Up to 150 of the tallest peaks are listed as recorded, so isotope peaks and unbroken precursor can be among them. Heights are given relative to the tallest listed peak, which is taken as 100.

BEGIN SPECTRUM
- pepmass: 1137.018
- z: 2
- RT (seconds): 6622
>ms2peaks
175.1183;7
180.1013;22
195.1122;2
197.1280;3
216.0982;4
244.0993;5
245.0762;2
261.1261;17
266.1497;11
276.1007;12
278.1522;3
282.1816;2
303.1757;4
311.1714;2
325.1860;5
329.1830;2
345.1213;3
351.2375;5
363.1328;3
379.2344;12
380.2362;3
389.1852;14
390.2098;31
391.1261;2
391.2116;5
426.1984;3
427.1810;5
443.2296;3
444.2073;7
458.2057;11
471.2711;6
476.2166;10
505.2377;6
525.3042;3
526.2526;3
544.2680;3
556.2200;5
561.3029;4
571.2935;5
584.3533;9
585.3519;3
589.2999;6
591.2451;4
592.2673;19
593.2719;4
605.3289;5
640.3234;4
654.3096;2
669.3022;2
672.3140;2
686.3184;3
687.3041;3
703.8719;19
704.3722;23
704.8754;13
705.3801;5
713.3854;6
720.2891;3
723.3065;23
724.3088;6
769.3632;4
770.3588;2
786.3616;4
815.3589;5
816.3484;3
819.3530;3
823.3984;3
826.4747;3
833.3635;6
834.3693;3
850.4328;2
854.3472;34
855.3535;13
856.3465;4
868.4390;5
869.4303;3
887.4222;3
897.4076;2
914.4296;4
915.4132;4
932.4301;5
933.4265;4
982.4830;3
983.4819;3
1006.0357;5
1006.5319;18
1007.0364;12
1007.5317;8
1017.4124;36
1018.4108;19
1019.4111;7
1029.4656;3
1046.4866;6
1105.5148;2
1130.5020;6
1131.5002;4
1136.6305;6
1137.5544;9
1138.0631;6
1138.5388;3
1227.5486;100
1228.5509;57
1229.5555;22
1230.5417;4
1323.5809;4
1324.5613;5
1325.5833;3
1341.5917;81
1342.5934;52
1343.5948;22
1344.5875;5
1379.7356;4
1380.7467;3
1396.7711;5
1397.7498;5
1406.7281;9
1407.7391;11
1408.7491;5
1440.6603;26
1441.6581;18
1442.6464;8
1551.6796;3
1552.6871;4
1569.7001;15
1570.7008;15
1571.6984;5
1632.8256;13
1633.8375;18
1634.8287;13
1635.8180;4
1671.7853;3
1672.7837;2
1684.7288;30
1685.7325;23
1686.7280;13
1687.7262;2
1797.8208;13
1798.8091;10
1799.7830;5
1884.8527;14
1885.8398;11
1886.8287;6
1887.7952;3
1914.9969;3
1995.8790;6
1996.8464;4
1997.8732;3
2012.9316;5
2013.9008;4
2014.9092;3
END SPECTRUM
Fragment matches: {"175.1183": "y1", "197.1280": "b2-CH4SO", "216.0982": "QS internal", "245.0762": "DE internal", "261.1261": "b2", "276.1007": "M(+15.99)Q internal", "303.1757": "y3", "311.1714": "VNP internal", "325.1860": "b3-CH4SO", "329.1830": "QSL internal", "345.1213": "M(+15.99)QS-H2O internal", "363.1328": "M(+15.99)QS internal", "389.1852": "b3", "390.2098": "y4", "391.2116": "y4 isotope", "444.2073": "QSLD internal", "458.2057": "b4-H2O", "476.2166": "b4", "505.2377": "y5", "525.3042": "b5-CH4SO", "561.3029": "a5", "571.2935": "b5-H2O", "589.2999": "b5", "592.2673": "y6", "593.2719": "y6 isotope", "686.3184": "b6-H2O", "687.3041": "b6-NH3", "723.3065": "y7", "724.3088": "y7 isotope", "815.3589": "b7-H2O", "816.3484": "b7-NH3", "833.3635": "b7", "834.3693": "b7 isotope", "854.3472": "y8", "855.3535": "y8 isotope", "868.4390": "b8-CH4SO", "914.4296": "b8-H2O", "915.4132": "b8-NH3", "932.4301": "b8", "933.4265": "b8 isotope", "982.4830": "b9-CH4SO", "983.4819": "b9-CH4SO isotope", "1017.4124": "y9", "1018.4108": "y9 isotope", "1019.4111": "y9 2nd isotope", "1029.4656": "b9-NH3", "1046.4866": "b9", "1130.5020": "y10", "1131.5002": "y10 isotope", "1227.5486": "y11", "1228.5509": "y11 isotope", "1229.5555": "y11 2nd isotope", "1323.5809": "y12-H2O", "1324.5613": "y12-NH3", "1341.5917": "y12", "1342.5934": "y12 isotope", "1343.5948": "y12 2nd isotope", "1344.5875": "y12 3rd isotope", "1440.6603": "y13", "1441.6581": "y13 isotope", "1551.6796": "y14-H2O", "1552.6871": "y14-NH3", "1569.7001": "y14", "1570.7008": "y14 isotope", "1571.6984": "y14 2nd isotope", "1684.7288": "y15", "1685.7325": "y15 isotope", "1686.7280": "y15 2nd isotope", "1687.7262": "y15 3rd isotope", "1797.8208": "y16", "1798.8091": "y16 isotope", "1884.8527": "y17", "1995.8790": "y18-NH3"}
Top hit: LM(+15.99)QSLDEVNPIYMMSDSGAR
Posterior probability: 0.99
Modified residues: oxidation on M2; Formula: C94H153N25O34S3; Theoretical neutral mass: 2272.0174 Da; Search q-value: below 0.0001; Source protein: DNA-directed RNA polymerase subunit beta' (rpoC, A0ABM5M3F4); Protein's organism: Bacillus atrophaeus; Neutral mass: 2272.021 Da; Order not shown by the fragments: L1-M2, G18-A19

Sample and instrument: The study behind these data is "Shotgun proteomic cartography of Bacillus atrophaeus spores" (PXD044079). Species of origin: Bacillus atrophaeus ATCC 9372. Experimental condition: strain: ATCC 9372; material: spores; extract: SDS-PAGE single band, trypsin digest. Peptides were generated by digestion with trypsin. Instrument = Q Exactive HF.